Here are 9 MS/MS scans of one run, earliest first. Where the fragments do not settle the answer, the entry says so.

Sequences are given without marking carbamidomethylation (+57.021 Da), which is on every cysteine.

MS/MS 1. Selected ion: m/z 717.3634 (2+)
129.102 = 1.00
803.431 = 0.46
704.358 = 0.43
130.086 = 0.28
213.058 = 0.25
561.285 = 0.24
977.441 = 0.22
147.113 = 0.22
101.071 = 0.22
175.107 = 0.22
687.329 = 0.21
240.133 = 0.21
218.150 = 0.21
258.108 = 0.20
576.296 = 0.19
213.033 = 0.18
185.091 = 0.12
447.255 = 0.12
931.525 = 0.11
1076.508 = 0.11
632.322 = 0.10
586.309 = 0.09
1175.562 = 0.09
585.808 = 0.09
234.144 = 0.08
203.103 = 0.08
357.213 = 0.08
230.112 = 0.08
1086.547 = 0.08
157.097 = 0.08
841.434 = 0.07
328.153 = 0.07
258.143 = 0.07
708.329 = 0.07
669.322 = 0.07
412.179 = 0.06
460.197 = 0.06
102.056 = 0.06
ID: KEVVTEDAPTESK selected as M+1 (99%)
Cleavages seen: 7 of 12 | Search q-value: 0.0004 | Species: Dreissena polymorpha
Explained peaks: 102.056 imm(E); 129.102 y1-H2O; 130.086 y1-NH3; 147.113 y1; 234.144 y2; 240.133 b2-H2O; 258.143 b2; 357.213 b3; 561.285 y5; 632.322 y6; 977.441 y9; 1076.508 y10; 1175.562 y11

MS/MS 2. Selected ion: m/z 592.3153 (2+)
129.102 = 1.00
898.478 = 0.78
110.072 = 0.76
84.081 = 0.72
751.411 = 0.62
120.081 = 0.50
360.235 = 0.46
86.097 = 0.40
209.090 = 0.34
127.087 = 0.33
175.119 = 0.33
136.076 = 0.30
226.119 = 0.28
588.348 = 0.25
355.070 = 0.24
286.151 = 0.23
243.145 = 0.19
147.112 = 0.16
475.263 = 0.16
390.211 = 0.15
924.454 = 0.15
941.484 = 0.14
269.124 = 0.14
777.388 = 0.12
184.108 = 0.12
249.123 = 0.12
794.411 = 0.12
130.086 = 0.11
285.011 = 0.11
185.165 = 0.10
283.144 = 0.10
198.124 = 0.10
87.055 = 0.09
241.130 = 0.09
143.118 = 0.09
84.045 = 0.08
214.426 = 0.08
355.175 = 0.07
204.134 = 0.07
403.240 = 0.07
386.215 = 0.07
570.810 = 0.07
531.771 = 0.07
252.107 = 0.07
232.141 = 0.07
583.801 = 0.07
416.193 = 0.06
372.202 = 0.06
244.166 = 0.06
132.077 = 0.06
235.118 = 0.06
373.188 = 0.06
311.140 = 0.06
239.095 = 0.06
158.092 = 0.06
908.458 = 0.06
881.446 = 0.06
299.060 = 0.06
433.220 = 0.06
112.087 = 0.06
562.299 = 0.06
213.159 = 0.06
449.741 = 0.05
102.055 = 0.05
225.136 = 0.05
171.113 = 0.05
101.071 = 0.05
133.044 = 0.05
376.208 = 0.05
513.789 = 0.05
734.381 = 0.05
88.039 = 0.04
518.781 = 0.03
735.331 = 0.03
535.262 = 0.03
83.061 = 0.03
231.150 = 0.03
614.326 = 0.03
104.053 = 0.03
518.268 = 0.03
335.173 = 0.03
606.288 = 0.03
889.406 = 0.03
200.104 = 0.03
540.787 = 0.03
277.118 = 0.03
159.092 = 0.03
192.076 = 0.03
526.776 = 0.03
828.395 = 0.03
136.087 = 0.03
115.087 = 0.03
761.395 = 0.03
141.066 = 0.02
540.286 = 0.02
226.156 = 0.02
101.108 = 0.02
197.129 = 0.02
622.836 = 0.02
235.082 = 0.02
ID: unidentified

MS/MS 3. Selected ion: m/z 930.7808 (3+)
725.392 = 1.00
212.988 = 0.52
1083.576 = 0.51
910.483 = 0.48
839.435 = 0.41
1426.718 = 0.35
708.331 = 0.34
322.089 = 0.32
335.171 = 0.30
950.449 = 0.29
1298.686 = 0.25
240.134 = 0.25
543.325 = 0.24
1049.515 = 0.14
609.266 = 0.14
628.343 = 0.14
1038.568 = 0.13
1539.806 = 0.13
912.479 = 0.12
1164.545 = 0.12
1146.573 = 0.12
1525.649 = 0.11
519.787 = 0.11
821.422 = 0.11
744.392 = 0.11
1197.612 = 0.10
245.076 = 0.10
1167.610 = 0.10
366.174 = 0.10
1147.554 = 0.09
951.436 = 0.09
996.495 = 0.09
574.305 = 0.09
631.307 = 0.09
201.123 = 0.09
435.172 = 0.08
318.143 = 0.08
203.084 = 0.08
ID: LDHGGEVLEVDEDDVEKANPPQLDR selected as M+1 (99%)
Cleavages seen: 13 of 24 | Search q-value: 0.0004 | Species: Dreissena polymorpha
Explained peaks: 201.123 a2; 245.076 int DE; 366.174 b3; 519.787 y9²⁺; 609.266 b6; 628.343 y5; 708.331 b7; 725.392 y6; 821.422 b8; 839.435 y7; 910.483 y8; 950.449 b9; 1038.568 y9; 1049.515 b10; 1146.573 y20-H2O²⁺; 1164.545 b11; 1167.610 y10

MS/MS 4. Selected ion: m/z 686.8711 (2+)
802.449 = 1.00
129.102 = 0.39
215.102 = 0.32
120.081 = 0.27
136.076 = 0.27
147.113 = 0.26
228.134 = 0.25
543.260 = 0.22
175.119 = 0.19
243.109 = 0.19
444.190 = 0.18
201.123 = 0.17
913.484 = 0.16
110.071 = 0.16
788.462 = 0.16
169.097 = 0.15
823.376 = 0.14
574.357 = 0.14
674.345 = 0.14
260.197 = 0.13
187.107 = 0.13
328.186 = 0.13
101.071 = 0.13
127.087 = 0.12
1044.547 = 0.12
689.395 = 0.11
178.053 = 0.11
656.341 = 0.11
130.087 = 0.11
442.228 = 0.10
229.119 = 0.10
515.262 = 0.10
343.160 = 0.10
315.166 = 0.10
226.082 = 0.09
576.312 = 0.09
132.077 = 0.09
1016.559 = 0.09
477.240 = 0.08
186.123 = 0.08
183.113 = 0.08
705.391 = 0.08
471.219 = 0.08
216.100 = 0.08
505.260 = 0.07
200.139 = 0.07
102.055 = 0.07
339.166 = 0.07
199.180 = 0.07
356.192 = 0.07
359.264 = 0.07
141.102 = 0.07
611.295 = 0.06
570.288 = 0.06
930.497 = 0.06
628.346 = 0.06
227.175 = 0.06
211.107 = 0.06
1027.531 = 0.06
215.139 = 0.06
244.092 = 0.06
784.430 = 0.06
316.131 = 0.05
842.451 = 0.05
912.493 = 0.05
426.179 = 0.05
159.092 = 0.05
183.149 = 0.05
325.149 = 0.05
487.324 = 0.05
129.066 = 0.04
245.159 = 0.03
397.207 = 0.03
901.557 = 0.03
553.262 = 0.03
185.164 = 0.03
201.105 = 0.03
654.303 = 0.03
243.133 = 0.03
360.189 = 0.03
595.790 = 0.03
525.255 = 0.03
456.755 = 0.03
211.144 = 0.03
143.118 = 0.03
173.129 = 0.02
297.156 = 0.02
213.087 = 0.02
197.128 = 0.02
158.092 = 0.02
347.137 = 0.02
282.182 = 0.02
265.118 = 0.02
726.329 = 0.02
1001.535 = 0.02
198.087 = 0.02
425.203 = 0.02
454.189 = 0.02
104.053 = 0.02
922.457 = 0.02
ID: VDLNQPMSQVLK selected as M+1 (99%)
Cleavages seen: 10 of 11 | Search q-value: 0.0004
Explained peaks: 101.071 imm(Q); 104.053 imm(M); 129.102 y1-H2O; 130.087 y1-NH3; 147.113 y1; 187.107 a2; 215.102 b2; 260.197 y2; 297.156 int SQV-H2O; 315.166 int SQV; 316.131 int PMS; 328.186 b3; 343.160 int DLN; 347.137 int MSQ; 356.192 int LNQ; 359.264 y3; 425.203 b4-NH3; 442.228 b4; 444.190 int QPMS; 456.755 y8-H2O²⁺; 471.219 int DLNQ; 487.324 y4; 543.260 int PMSQV; 553.262 b5-NH3; 570.288 b5; 574.357 y5; 656.341 int PMSQVL; 705.391 y6; 784.430 y7-H2O; 802.449 y7; 912.493 y8-H2O; 913.484 y8-NH3; 1027.531 y9-NH3; 1044.547 y9

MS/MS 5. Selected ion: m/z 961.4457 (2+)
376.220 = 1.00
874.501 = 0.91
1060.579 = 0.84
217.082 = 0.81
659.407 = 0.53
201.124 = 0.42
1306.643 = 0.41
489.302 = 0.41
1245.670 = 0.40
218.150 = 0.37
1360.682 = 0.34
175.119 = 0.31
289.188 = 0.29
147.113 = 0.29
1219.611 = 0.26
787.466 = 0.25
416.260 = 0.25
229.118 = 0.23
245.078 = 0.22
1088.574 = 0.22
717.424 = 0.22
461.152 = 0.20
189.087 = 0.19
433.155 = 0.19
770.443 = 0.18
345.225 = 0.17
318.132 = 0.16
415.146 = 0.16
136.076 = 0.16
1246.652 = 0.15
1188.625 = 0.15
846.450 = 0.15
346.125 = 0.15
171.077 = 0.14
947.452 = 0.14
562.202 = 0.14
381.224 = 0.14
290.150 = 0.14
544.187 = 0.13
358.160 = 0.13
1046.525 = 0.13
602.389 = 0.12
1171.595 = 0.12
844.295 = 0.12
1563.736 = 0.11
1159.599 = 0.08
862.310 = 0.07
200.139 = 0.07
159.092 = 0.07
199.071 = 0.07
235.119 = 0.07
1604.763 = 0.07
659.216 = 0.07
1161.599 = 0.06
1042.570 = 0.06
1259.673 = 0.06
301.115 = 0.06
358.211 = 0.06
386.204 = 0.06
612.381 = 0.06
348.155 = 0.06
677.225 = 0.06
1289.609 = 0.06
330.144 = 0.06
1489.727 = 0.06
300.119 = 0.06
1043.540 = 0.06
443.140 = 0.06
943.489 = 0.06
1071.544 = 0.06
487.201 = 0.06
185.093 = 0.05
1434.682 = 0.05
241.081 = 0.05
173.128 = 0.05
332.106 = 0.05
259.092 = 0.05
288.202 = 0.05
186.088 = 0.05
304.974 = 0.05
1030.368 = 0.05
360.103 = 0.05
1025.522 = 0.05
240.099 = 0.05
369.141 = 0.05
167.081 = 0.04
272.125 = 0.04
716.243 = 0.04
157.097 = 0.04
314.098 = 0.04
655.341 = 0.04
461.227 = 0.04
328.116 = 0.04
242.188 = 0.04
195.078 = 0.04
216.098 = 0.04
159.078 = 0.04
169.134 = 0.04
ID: DLEEQSMQNESTIAGLR selected as M+1 (85%); DLEEQ[Deamidated]SMQNESTIAGLR (5%)
The 1 Da shift has two readings: isotope or deamidation.
Cleavages seen: 11 of 16 | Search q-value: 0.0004 | Species: Dreissena polymorpha
Explained peaks, assuming the first: 175.119 y1; 201.124 a2; 229.118 b2; 288.202 y2; 300.119 int EST-H2O; 318.132 int EST; 345.225 y3; 358.160 b3; 416.260 y4; 487.201 b4; 612.381 y6-H2O; 717.424 y7; 943.489 y9-NH3; 1071.544 y10-NH3; 1088.574 y10; 1219.611 y11; 1289.609 y12-NH3; 1306.643 y12; 1434.682 y13; 1563.736 y14

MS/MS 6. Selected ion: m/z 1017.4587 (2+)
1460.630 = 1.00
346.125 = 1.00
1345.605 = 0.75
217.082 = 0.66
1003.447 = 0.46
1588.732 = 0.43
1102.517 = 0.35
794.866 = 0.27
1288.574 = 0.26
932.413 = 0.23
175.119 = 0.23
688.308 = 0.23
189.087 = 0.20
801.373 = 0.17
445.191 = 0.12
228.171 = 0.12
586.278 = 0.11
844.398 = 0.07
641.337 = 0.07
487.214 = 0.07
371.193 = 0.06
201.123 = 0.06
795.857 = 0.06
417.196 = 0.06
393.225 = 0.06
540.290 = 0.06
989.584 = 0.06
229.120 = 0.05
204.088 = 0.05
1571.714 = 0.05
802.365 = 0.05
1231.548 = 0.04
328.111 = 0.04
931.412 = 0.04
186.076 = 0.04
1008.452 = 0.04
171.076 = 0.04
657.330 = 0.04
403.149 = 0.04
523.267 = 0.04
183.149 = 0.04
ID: SEEVKDGGEVAMCTFFAR selected as M+1 (99%)
Cleavages seen: 15 of 17 | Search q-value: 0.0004 | Species: Dreissena polymorpha
Explained peaks: 175.119 y1; 189.087 a2; 201.123 int EV-CO; 217.082 b2; 228.171 int VK; 229.120 int EV; 328.111 b3-H2O; 346.125 b3; 393.225 y3; 417.196 a4; 445.191 b4; 523.267 y4-NH3; 540.290 y4; 641.337 y5; 688.308 b6; 794.866 y14²⁺; 801.373 y6; 802.365 b8; 844.398 y15²⁺; 931.412 b9; 932.413 y7; 1003.447 y8; 1008.452 p-NH3²⁺; 1102.517 y9; 1231.548 y10; 1288.574 y11; 1345.605 y12; 1460.630 y13; 1571.714 y14-NH3; 1588.732 y14

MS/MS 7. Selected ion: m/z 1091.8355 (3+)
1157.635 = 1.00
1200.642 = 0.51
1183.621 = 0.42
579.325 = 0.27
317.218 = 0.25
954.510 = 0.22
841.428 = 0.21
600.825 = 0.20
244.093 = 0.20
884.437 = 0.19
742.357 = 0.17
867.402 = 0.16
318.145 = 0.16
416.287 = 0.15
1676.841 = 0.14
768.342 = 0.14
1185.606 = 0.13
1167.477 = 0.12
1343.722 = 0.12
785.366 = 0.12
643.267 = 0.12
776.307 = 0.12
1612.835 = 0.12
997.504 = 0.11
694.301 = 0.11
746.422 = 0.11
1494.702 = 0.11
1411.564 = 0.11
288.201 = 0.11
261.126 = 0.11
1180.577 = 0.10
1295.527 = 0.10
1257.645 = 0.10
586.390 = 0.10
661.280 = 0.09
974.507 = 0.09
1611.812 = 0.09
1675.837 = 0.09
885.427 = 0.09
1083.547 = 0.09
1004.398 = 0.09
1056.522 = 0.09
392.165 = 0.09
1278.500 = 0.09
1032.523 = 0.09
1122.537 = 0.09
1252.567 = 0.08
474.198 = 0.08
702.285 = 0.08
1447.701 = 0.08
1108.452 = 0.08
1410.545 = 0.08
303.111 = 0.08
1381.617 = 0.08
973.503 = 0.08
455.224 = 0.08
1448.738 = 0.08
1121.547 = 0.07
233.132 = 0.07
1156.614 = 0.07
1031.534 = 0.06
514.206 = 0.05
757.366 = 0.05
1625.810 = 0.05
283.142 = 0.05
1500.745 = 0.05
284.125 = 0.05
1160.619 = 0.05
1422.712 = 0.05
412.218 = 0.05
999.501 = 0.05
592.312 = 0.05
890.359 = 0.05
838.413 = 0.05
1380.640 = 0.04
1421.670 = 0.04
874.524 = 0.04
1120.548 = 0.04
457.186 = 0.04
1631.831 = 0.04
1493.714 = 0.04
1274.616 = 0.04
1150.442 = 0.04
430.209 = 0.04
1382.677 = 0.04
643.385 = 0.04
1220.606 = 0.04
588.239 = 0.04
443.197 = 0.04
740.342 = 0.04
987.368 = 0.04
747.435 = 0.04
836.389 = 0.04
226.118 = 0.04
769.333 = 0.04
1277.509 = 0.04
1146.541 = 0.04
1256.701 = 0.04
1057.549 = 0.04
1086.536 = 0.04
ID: none found

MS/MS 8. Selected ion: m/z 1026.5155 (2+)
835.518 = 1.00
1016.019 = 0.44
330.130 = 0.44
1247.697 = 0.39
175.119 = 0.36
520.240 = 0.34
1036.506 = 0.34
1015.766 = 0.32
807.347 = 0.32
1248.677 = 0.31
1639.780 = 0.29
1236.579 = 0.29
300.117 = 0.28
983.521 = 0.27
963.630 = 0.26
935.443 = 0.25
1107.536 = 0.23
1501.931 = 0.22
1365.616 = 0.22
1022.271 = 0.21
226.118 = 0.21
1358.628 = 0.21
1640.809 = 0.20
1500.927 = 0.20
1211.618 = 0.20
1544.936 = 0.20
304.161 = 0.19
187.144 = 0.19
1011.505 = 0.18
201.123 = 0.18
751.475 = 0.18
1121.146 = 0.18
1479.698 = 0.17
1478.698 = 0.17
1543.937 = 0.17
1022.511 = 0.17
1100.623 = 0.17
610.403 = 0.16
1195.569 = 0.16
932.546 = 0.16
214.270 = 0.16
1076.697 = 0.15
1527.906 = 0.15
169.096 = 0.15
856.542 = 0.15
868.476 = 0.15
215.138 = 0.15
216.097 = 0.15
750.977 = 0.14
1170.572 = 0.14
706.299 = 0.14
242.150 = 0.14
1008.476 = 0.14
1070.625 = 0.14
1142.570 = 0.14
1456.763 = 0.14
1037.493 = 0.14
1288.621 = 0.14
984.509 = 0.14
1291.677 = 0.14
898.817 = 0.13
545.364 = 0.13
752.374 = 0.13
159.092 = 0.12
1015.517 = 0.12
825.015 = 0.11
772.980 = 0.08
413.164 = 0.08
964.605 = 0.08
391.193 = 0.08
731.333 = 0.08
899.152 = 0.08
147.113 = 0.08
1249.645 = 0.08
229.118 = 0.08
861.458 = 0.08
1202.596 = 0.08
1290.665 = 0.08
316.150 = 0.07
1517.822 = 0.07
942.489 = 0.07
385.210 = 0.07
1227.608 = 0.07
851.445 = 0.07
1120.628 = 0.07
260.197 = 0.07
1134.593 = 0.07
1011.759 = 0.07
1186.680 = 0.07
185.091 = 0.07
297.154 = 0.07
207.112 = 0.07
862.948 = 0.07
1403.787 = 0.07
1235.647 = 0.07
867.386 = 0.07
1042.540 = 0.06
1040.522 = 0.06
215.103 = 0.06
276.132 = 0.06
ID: TGNCTNGVFDEPTIATILK selected as M+1 (85%)
Cleavages seen: 8 of 18 | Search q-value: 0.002 | Species: Dreissena polymorpha
Explained peaks: 147.113 y1; 260.197 y2; 545.364 y5; 856.542 y8; 1100.623 y10; 1247.697 y11; 1403.787 y13; 1517.822 y14

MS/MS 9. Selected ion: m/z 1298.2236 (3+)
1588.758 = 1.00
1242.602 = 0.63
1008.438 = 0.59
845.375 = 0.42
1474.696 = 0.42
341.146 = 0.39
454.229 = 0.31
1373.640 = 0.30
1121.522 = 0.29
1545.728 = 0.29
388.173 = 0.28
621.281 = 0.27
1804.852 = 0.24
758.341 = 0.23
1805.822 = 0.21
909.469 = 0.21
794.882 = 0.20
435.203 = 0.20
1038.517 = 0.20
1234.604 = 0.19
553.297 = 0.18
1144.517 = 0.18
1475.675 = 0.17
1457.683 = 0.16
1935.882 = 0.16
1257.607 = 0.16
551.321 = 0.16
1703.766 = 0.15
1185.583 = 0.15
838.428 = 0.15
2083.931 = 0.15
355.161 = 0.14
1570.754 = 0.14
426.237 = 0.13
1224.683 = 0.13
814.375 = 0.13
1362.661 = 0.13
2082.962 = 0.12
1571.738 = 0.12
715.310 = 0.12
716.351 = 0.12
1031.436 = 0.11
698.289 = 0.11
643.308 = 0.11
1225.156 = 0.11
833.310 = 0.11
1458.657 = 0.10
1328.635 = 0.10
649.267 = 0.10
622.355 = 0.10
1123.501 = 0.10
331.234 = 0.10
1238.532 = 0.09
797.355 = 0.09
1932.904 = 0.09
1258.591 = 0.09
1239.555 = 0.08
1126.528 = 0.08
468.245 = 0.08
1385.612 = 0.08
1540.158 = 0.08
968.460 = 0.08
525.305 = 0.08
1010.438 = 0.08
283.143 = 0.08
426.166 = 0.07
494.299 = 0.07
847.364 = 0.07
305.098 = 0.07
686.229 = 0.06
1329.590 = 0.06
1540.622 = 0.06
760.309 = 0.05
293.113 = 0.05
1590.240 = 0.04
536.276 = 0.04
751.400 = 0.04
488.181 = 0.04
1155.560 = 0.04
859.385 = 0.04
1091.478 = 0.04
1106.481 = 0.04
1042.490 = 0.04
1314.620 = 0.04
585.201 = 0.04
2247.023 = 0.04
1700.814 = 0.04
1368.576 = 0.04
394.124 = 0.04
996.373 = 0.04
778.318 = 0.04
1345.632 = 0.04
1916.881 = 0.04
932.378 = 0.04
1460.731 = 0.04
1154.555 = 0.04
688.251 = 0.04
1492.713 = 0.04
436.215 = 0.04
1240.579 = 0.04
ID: NM[Oxidation]PENLVYEYDDFYFMTDPEQLIYSHWCQK selected as M+1 (98%)
Cleavages seen: 18 of 29 | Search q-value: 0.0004 | Species: Dreissena polymorpha
Explained peaks: 293.113 int YE; 341.146 int PEN; 355.161 int PEQ; 394.124 int YDD; 426.166 int DFY; 435.203 y3; 454.229 int PENL; 468.245 int PEQL; 488.181 b4; 553.297 int PENLV; 585.201 b5-NH3; 621.281 y4; 698.289 b6-NH3; 715.310 b6; 758.341 y5; 794.882 y12²⁺; 797.355 b7-NH3; 814.375 b7; 845.375 y6; 1008.438 y7; 1042.490 b9-CH4SO; 1106.481 b9; 1121.522 y8; 1123.501 y17²⁺; 1234.604 y9; 1345.632 y10-NH3; 1362.661 y10; 1474.696 y11-NH3; 1570.754 y12-H2O; 1571.738 y12-NH3; 1588.758 y12; 1703.766 y13; 1804.852 y14; 1935.882 y15; 2082.962 y16

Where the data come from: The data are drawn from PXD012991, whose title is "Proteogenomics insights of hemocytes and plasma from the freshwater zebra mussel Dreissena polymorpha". The sample was prepared from Dreissena polymorpha. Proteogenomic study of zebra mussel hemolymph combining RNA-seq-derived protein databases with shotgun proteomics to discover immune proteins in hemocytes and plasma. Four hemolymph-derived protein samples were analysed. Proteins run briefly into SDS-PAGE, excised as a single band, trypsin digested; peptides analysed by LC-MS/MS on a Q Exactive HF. The peptides result from digestion with trypsin.